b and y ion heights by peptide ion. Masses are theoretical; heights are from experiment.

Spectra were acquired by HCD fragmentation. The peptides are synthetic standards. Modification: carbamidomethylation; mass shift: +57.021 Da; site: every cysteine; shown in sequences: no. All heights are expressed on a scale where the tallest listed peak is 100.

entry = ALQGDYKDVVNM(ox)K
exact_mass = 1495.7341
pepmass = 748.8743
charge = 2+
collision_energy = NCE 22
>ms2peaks
mz 147.113 abund 7 <y1>
mz 185.128 abund 17 <b2>
mz 294.148 abund 17 <y2>
mz 313.187 abund 22 <b3>
mz 370.208 abund 5 <b4>
mz 408.191 abund 37 <y3>
mz 485.235 abund 19 <b5>
mz 507.260 abund 15 <y4>
mz 564.274 abund 2 <y9(2+)>
mz 592.784 abund 11 <y10(2+)>
mz 602.304 abund 6 <b11(2+)>
mz 606.328 abund 32 <y5>
mz 648.299 abund 42 <b6>
mz 656.814 abund 100 <y11(2+)>
mz 675.822 abund 12 <b12(2+)>
mz 713.356 abund 22 <y12(2+)>
mz 721.355 abund 19 <y6>
mz 776.394 abund 6 <b7>
mz 849.450 abund 12 <y7>
mz 891.421 abund 31 <b8>
mz 990.489 abund 15 <b9>
mz 1012.513 abund 25 <y8>
mz 1089.557 abund 28 <b10>
mz 1127.540 abund 5 <y9>
mz 1184.562 abund 32 <y10>
mz 1203.600 abund 10 <b11>
mz 1312.620 abund 6 <y11>
mz 1350.636 abund 5 <b12>

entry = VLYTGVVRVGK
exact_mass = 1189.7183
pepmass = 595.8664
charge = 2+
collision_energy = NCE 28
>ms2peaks
mz 147.113 abund 3 <y1>
mz 204.134 abund 4 <y2>
mz 213.160 abund 52 <b2>
mz 303.203 abund 4 <y3>
mz 357.735 abund 2 <y7(2+)>
mz 376.223 abund 14 <b3>
mz 408.259 abund 7 <y8(2+)>
mz 477.271 abund 7 <b4>
mz 489.790 abund 81 <y9(2+)>
mz 522.814 abund 1 <b10(2+)>
mz 534.292 abund 3 <b5>
mz 546.332 abund 27 <y10(2+)>
mz 558.372 abund 20 <y5>
mz 633.361 abund 3 <b6>
mz 657.441 abund 12 <y6>
mz 714.462 abund 66 <y7>
mz 815.510 abund 75 <y8>
mz 888.530 abund 4 <b8>
mz 978.573 abund 100 <y9>
mz 987.599 abund 4 <b9>
mz 1044.620 abund 3 <b10>
mz 1091.657 abund 7 <y10>

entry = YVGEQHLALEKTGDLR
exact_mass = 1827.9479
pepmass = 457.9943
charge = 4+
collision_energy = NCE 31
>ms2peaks
mz 175.119 abund 21 <y1>
mz 263.139 abund 9 <b2>
mz 281.153 abund 2 <y5(2+)>
mz 288.203 abund 100 <y2>
mz 345.201 abund 7 <y6(2+)>
mz 403.230 abund 3 <y3>
mz 409.722 abund 5 <y7(2+)>
mz 460.251 abund 23 <y4>
mz 466.264 abund 2 <y8(2+)>
mz 501.783 abund 6 <y9(2+)>
mz 522.946 abund 12 <y14(3+)>
mz 552.286 abund 2 <b15(3+)>
mz 558.325 abund 10 <y10(2+)>
mz 561.299 abund 46 <y5>
mz 626.854 abund 9 <y11(2+)>
mz 689.394 abund 15 <y6>
mz 783.915 abund 5 <y14(2+)>
mz 818.437 abund 9 <y7>

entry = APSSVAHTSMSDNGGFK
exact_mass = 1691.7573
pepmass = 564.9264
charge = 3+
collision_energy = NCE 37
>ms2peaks
mz 147.113 abund 48 <y1>
mz 169.097 abund 37 <b2>
mz 256.129 abund 27 <b3>
mz 294.181 abund 29 <y2>
mz 351.203 abund 16 <y3>
mz 408.224 abund 38 <y4>
mz 442.230 abund 15 <b5>
mz 522.267 abund 50 <y5>
mz 590.756 abund 42 <y11(2+)>
mz 626.275 abund 18 <y12(2+)>
mz 637.294 abund 14 <y6>
mz 675.809 abund 5 <y13(2+)>
mz 719.325 abund 16 <y14(2+)>
mz 724.326 abund 58 <y7>
mz 762.841 abund 51 <y15(2+)>
mz 811.367 abund 14 <y16(2+)>
mz 855.367 abund 42 <y8>
mz 942.399 abund 89 <y9>
mz 1043.446 abund 100 <y10>
mz 1180.505 abund 29 <y11>
mz 1251.542 abund 11 <y12>

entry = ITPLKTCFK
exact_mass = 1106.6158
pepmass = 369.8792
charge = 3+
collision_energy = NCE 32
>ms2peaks
mz 147.113 abund 31 <y1>
mz 215.139 abund 36 <b2>
mz 294.181 abund 42 <y2>
mz 312.192 abund 2 <b3>
mz 342.181 abund 8 <y5(2+)>
mz 398.723 abund 12 <y6(2+)>
mz 447.249 abund 39 <y7(2+)>
mz 454.212 abund 51 <y3>
mz 497.773 abund 5 <y8(2+)>
mz 555.260 abund 100 <y4>
mz 683.354 abund 95 <y5>
mz 796.439 abund 61 <y6>
mz 893.491 abund 3 <y7>

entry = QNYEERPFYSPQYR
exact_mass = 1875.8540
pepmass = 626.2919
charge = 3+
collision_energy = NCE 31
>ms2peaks
mz 175.119 abund 21 <y1>
mz 243.109 abund 8 <b2>
mz 282.150 abund 30 <y4(2+)>
mz 325.666 abund 5 <y5(2+)>
mz 466.241 abund 7 <y3>
mz 563.294 abund 69 <y4>
mz 607.309 abund 20 <y9(2+)>
mz 614.275 abund 6 <b9(2+)>
mz 650.326 abund 32 <y5>
mz 671.831 abund 75 <y10(2+)>
mz 736.352 abund 88 <y11(2+)>
mz 813.389 abund 21 <y6>
mz 817.884 abund 100 <y12(2+)>
mz 874.905 abund 38 <y13(2+)>
mz 1057.510 abund 22 <y8>

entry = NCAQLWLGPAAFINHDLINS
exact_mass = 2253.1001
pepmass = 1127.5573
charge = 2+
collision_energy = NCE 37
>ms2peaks
mz 275.081 abund 100 <b2>
mz 346.118 abund 58 <b3>
mz 474.177 abund 42 <b4>
mz 587.261 abund 26 <b5>
mz 698.347 abund 24 <y6>
mz 773.340 abund 11 <b6>
mz 812.390 abund 9 <y7>
mz 886.424 abund 8 <b7>
mz 925.474 abund 3 <y8>
mz 1072.542 abund 3 <y9>
mz 1368.691 abund 9 <y13>
mz 1481.775 abund 4 <y14>

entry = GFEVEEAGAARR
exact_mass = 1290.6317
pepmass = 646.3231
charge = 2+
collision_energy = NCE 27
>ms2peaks
mz 175.119 abund 66 <y1>
mz 205.097 abund 35 <b2>
mz 334.140 abund 53 <b3>
mz 365.701 abund 47 <y7(2+)>
mz 433.208 abund 11 <b4>
mz 479.757 abund 100 <y9(2+)>
mz 530.316 abund 15 <y5>
mz 544.278 abund 11 <y10(2+)>
mz 562.251 abund 10 <b5>
mz 601.353 abund 45 <y6>
mz 730.395 abund 13 <y7>
mz 762.330 abund 11 <b7>
mz 859.438 abund 14 <y8>
mz 1117.527 abund 50 <b11>